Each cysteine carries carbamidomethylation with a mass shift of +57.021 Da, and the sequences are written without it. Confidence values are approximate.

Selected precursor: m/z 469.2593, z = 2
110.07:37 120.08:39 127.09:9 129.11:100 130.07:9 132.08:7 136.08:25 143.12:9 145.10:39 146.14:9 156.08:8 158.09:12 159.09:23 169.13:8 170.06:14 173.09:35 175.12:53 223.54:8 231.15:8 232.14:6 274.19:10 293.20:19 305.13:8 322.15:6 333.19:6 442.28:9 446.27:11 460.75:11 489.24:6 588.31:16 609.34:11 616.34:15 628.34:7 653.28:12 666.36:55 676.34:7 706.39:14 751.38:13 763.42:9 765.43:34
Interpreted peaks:
- 175.12: y1 +R
- 333.19: y3 +AS
- 446.27: y4 +L
- 609.34: y5 +Y
- 666.36: y6 +G
- 765.43: y7 +V
- 173.09: b2 +TA
- 158.09: y1-NH3
- 145.10: a2
- 460.75: precursor-NH3++
- 136.08: immonium Y
Proposed peptide: TAVGYLASR, probability 99%
Modified residues: none
Elemental formula: C41H68N12O13
Calculated mass: 936.5029 Da
Share of listed intensity explained: 39%
Cleavages seen: 6 of 8
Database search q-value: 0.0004
Cleavage: one end was not made by the enzyme

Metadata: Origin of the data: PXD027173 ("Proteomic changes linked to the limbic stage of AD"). The sample was obtained from Homo sapiens. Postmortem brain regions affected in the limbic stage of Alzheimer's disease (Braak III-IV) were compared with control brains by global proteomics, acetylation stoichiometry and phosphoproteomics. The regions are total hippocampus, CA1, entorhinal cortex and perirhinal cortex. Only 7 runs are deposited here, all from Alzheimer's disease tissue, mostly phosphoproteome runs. Sample details: material: brain tissue, entorhinal cortex; clinical group: Alzheimer's disease (Braak stage III-IV); extract: NAS-d3 chemical acetylation, unenriched peptides (global proteome and acetylome). The digestion used trypsin. MS/MS on Q Exactive HF, fragmentation by HCD.